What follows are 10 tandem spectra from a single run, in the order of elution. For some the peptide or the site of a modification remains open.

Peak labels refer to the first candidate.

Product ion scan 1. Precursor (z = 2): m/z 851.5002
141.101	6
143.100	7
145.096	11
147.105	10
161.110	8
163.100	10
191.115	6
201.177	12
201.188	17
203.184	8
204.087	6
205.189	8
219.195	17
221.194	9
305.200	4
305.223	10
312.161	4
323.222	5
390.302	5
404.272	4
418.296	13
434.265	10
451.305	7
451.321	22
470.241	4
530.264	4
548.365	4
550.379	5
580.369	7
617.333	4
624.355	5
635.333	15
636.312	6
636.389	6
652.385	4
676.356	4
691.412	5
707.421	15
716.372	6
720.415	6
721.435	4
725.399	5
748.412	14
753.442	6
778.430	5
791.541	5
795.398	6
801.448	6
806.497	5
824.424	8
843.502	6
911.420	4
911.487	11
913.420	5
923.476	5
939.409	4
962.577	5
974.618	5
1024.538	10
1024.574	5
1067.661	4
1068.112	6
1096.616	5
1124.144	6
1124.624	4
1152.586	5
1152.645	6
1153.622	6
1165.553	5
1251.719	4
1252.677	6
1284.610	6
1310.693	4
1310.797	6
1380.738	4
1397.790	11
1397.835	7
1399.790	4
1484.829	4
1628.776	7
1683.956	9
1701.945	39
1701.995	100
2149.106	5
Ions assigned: y1 +K(itraq8) = 451.321, y2 +V = 550.379, y4 +LQ = 791.541, y6 +LY = 1067.661, b3 +(itraq8)-SNE = 635.333, b4 +L = 748.412, b5 +Y = 911.487, b6 +L = 1024.574
Call: (itraq8)-SNELYLQVK(itraq8)
Certainty: very likely
Formula: C63[13C]14H128N18[15N]2O22; Cleavages seen: 6 of 8; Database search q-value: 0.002

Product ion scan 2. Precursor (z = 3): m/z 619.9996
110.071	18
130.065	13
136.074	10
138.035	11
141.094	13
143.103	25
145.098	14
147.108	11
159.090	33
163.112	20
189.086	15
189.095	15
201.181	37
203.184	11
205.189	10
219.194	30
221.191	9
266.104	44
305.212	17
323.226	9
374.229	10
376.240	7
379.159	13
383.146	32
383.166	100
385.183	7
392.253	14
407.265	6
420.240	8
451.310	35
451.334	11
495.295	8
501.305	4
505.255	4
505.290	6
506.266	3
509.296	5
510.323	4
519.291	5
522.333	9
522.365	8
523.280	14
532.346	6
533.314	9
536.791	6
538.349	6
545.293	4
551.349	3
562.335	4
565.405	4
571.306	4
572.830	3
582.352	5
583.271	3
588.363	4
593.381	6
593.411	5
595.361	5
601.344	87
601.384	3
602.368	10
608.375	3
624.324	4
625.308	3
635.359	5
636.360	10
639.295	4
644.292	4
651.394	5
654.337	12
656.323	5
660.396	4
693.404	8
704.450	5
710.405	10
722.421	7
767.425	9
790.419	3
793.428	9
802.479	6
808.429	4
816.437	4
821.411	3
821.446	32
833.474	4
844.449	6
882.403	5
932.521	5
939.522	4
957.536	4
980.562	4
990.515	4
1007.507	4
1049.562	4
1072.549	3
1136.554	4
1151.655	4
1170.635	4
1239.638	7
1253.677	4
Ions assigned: y1 +K(itraq8) = 451.310, y2 +A = 522.365, y3 +A = 593.381, y4 +E = 722.421, y6²⁺ +WE = 519.291, b2 +(itraq8)-SM = 523.280, b3 +L = 636.360, b4 +G = 693.404, b5 +Q = 821.446, b6 +W = 1007.507, b7 +E = 1136.554, y5-H2O = 833.474, b6-NH3 = 990.515, a2 = 495.295, a3 = 608.375, immonium W = 159.090
Call: (itraq8)-SMLGQWEEAAK(itraq8)
Certainty: near certain
Formula: C68[13C]14H132N20[15N]2O24S; Cleavages seen: 9 of 10; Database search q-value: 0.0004

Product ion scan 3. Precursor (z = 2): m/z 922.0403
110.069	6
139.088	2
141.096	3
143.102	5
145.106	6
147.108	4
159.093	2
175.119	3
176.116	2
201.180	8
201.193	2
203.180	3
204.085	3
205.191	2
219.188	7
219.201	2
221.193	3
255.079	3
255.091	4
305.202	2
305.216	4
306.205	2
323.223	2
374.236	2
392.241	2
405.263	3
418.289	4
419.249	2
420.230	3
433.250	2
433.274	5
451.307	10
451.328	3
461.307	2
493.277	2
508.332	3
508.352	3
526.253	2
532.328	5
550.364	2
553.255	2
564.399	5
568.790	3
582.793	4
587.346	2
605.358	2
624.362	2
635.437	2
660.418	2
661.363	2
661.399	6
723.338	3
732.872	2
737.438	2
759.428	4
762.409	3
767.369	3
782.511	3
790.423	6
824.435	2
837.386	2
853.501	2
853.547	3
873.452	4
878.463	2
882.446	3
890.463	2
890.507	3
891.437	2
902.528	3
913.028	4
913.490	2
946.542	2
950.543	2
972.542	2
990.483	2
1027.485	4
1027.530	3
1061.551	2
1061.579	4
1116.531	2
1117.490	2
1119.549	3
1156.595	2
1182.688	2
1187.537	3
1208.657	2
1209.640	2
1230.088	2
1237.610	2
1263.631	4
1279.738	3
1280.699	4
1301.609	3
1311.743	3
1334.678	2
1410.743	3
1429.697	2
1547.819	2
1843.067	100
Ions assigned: y2 +IK(itraq8) = 564.399, y3 +A = 635.437, y4 +F = 782.511, y5 +A = 853.547, y8 +ETV = 1182.688, y9 +E = 1311.743, b1 +(itraq8)-Q = 433.274, b4 +VEE = 790.423, b7 +TVA = 1061.579, b8 +F = 1208.657, b5-H2O = 873.452, b6-H2O = 972.542, p-H2O²⁺ = 913.028, p = 1843.067
Call: (itraq8)-QVEETVAFAIK(itraq8)
Certainty: very likely
Formula: C70[13C]14H139N19[15N]2O24; Cleavages seen: 8 of 10; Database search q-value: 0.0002; From protein: Chorismate synthase (Ahy_B06g080762, A0A444YJ24)

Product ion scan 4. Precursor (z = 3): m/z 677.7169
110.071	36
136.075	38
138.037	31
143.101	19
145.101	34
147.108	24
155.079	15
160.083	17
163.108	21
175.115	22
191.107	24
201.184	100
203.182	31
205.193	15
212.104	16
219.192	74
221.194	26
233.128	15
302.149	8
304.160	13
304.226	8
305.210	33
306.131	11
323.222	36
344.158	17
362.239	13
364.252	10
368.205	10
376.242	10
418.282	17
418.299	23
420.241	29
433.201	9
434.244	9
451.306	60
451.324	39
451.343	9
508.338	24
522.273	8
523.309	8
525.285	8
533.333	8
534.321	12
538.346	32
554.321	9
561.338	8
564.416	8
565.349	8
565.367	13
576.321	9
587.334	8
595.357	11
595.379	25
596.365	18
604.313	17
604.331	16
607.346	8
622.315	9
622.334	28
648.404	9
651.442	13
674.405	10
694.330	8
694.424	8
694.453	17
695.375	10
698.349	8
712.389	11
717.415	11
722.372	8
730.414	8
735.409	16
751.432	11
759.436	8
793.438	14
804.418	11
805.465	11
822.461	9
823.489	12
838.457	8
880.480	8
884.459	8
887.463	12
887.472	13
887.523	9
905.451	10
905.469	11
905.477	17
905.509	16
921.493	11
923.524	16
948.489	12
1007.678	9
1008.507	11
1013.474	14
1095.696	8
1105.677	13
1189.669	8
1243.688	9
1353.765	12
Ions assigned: y1 +K(itraq8) = 451.324, y2 +G = 508.338, y3 +S = 595.379, y4 +V = 694.453, y5 +E = 823.489, b1 +(itraq8)-D = 420.241, b3 +TT = 622.334, b4 +I = 735.409, b5 +S = 822.461, b6 +T = 923.524, y5-H2O = 805.465, b3-H2O = 604.331, b4-H2O = 717.415, b6-H2O = 905.477
Call: (itraq8)-DTTISTLATEVSGK(itraq8)
Certainty: near certain
Formula: C73[13C]14H151N21[15N]2O31; Cleavages seen: 10 of 13; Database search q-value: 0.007

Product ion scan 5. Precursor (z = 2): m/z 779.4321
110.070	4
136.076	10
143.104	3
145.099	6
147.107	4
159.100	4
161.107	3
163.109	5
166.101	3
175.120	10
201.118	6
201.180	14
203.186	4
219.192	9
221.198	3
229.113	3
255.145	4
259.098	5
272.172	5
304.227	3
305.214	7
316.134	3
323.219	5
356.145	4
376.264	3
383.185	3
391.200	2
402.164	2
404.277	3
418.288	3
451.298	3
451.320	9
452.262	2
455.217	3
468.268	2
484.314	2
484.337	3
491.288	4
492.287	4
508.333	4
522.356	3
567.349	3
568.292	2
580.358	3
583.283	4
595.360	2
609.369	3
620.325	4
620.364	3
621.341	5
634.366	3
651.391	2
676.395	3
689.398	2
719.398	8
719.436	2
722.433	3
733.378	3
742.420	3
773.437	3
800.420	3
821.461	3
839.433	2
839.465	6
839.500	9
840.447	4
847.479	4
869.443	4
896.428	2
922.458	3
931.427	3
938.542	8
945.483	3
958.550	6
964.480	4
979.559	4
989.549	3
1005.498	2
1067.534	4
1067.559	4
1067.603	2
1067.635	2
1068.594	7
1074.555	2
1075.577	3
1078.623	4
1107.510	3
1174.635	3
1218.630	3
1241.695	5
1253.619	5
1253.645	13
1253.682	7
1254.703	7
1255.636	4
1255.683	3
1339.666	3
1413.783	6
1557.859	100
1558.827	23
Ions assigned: y1 +R = 175.120, y2 +P = 272.172, y6 = 742.420, y7 +P = 839.465, y8 +V = 938.542, y9 +E = 1067.559, b1 +(itraq8)-W = 491.288, b2 +E = 620.325, b3 +V = 719.398, b5 +PE = 945.483, b6 +E = 1074.555, y2-NH3 = 255.145, y5-H2O = 595.360, y7-H2O = 821.461, p = 1557.859, cleaved tag = 305.214
Call: (itraq8)-WEVPEEVIPR
Certainty: very likely
Formula: C65[13C]7H112N17[15N]O20; Cleavages seen: 8 of 9; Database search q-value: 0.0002; From protein: alpha-glucosidase (Ahy_A04g020647, A0A445DIF6)

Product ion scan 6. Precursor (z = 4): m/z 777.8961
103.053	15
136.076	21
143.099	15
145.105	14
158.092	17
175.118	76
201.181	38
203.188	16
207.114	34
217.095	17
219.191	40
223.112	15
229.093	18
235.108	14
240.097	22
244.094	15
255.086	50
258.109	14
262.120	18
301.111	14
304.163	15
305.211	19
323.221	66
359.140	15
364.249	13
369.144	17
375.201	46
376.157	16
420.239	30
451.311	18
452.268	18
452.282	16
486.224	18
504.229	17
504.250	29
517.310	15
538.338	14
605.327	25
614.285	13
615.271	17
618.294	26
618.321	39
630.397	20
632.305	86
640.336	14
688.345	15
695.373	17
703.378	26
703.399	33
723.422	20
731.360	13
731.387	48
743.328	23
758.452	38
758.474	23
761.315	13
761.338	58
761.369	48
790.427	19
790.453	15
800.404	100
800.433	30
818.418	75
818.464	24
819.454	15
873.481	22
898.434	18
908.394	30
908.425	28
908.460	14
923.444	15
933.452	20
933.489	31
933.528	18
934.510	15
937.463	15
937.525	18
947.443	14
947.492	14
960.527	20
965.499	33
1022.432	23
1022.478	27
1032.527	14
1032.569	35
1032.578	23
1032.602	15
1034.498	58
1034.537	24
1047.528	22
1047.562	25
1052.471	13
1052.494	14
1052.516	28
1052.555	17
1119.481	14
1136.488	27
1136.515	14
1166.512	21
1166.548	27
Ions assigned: y1 +R = 175.118, y4 +QLT = 517.310, y5 +L = 630.397, y7 +GA = 758.452, b1 +(itraq8)-F = 452.282, b3 +DQ = 695.373, b5 +NN = 923.444, b6 +E = 1052.494, b7 +N = 1166.548, y1-NH3 = 158.092, b6-H2O = 1034.498, cleaved tag = 305.211
Call: (itraq8)-FDQNNENLIIQGDASVSSNGALQLTR
Certainty: very likely
Formula: C124[13C]7H214N39[15N]O47; Cleavages seen: 9 of 25; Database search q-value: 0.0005; From protein: Agglutinin (DS421_19g665300, A0A6B9VCJ7)

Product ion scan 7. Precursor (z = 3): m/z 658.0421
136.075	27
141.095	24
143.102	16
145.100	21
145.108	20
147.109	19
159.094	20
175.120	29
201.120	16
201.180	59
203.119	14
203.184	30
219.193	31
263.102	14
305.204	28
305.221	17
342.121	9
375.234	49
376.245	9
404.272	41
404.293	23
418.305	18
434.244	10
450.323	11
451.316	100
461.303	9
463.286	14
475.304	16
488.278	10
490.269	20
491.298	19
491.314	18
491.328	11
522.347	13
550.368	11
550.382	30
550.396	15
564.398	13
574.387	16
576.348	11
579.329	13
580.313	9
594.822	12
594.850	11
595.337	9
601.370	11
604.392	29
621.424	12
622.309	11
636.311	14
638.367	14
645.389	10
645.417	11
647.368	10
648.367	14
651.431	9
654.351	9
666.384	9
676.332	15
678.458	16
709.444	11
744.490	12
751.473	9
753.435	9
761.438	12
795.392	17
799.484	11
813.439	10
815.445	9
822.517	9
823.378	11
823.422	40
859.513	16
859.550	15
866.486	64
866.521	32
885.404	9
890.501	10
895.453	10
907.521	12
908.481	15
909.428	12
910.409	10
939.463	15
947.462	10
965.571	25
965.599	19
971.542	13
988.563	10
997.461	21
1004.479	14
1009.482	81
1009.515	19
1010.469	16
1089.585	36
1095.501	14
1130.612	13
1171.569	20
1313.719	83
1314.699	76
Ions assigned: y1 +K(itraq8) = 451.316, y2 +V = 550.382, y3 +A = 621.424, y4 +G = 678.458, y6 +DD = 908.481, b2 +(itraq8)-VS = 491.314, b3 +L = 604.392, b4 +F = 751.473, b5 +D = 866.486, b6 +V = 965.571, y6-H2O = 890.501
Call: (itraq8)-VSLFDVVDDGAVK(itraq8)
Certainty: near certain
Formula: C75[13C]14H146N20[15N]2O27; Cleavages seen: 10 of 12; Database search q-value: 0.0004
Likely co-fragmented peptide: (itraq8)-IGVAVDLSDESAYAVR/3 at m/z 657.02, with y1 = 175.120, b3 = 574.387, b4 = 645.417, b5 = 744.490, y7 = 795.392, b6 = 859.513, y9 = 997.461

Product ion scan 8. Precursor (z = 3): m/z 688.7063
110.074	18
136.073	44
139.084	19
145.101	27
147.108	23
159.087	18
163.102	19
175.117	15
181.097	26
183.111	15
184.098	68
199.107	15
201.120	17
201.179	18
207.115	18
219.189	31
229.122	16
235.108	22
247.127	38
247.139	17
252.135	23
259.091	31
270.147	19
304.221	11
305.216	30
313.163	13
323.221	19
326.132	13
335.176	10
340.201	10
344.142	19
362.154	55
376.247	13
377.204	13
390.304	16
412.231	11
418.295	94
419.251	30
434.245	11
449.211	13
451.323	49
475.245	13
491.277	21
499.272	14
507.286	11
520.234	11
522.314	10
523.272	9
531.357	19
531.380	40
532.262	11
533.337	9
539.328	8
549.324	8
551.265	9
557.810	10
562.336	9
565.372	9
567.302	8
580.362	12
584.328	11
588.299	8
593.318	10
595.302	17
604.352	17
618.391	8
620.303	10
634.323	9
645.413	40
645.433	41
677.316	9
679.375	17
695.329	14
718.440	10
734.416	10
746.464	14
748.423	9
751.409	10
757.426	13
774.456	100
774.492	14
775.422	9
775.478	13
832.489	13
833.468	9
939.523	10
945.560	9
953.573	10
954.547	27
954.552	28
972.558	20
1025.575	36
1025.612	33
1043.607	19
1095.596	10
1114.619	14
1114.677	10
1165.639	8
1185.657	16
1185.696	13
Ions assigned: y1 +R = 175.117, b1 +(itraq8)-A = 376.247, b2 +D = 491.277, b3 +L = 604.352, b6 +LDI = 945.560, y10-H2O²⁺ = 551.265
Call: (itraq8)-ADLLDINGQIFAEQGR
Certainty: toss-up
Also possible: (itraq8)-ILNEM(ox)RDQYEK(itraq8) at M+1, long shot

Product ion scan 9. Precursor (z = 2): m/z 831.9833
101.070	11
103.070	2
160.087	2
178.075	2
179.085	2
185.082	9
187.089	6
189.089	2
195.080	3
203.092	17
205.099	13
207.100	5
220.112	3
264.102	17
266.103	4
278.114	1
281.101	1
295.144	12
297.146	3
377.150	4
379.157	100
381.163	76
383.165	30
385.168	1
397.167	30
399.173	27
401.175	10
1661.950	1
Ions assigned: none made
Call: (ac)-ALPVVVDAEYLK(itraq8)
Certainty: toss-up

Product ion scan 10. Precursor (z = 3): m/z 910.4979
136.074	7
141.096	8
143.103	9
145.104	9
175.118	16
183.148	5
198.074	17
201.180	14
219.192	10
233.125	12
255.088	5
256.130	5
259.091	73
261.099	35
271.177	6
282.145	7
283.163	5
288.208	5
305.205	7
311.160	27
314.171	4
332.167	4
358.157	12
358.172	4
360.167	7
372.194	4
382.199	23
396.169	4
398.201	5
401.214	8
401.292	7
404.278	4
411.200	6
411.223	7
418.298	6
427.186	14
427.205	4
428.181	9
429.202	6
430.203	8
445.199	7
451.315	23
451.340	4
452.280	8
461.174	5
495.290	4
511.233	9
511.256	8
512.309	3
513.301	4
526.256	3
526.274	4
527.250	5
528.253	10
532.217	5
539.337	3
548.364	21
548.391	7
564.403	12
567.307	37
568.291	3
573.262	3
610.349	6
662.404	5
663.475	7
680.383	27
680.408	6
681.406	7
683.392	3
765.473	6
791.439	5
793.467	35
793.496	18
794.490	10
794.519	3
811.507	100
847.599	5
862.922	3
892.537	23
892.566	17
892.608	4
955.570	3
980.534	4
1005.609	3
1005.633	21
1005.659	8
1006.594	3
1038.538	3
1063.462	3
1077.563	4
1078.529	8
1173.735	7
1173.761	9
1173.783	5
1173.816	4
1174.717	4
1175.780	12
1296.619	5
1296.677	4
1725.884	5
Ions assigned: y1 +K(itraq8) = 451.315, y2 +P = 548.364, y3 +N = 662.404, y4 +E = 791.439, y9 = 1296.677, y13²⁺ = 862.922, b1 +(itraq8)-F = 452.280, b2 +D = 567.307, b3 +L = 680.383, b4 +L = 793.467, b5 +V = 892.537, b6 +L = 1005.633, a4 = 765.473, internal PPS = 282.145, immonium Y = 136.074
Call: (itraq8)-FDLLVLPPSFPYGGMENPK(itraq8)
Certainty: near certain
Formula: C115[13C]14H197N27[15N]2O33S; Cleavages seen: 11 of 18; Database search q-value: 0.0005

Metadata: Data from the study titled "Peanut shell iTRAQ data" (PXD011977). Organism: Arachis hypogaea. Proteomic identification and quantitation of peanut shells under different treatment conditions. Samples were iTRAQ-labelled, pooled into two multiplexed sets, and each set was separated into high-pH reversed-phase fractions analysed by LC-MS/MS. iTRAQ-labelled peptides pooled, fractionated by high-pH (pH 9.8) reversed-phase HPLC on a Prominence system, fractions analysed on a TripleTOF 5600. Experimental condition: run type: fraction series; material: shell; extract: high-pH reversed-phase peptide fraction; itraq channels: mixed treatment conditions. Digestion of the proteins employed trypsin. Spectrometer: TripleTOF 5600.